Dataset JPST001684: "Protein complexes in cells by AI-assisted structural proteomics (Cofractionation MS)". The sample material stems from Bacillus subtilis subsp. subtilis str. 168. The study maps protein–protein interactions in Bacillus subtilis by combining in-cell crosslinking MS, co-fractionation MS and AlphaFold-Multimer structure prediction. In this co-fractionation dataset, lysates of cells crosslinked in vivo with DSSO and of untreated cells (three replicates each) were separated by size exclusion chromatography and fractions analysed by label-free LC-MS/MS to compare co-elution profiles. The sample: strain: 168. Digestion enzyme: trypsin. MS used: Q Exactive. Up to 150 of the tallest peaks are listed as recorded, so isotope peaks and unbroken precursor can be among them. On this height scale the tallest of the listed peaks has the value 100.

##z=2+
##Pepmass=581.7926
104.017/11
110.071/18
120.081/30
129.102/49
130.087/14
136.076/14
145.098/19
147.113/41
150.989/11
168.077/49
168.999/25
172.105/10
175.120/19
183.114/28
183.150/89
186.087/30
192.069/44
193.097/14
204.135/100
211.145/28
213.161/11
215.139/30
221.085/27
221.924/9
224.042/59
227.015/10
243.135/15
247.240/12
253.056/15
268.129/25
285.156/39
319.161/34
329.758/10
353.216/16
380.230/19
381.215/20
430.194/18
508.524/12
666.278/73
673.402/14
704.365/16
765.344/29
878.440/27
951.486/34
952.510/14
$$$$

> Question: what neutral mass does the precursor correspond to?
1161.571 Da, from (m/z − 1.00728) × 2.

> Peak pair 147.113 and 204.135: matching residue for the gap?
Observed 57.022, residue mass 57.021, matched to glycine (G).

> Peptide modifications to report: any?
Yes. Present: deamidation on N9.

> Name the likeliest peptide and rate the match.
QGVLVSMEN(deam)GK, confident, 99%

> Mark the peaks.
147.113: y1; 204.135: y2; 319.161: y3; 666.278: y6; 765.344: y7; 878.440: y8; 186.087: b2; 285.156: b3; 129.102: y1-18; 130.087: y1-17; 430.194: y4-18; 168.077: b2-18; 268.129: b3-17; 380.230: b4-18; 381.215: b4-17; 213.161: internal-VL

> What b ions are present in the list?
b2 and b3.

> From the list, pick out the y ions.
y1, y2, y3, y6, y7 and y8.

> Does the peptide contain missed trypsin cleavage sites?
No, none.

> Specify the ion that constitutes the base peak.
At m/z 204.135: y2, corresponding to the last 2 residues (GK), charge 1+.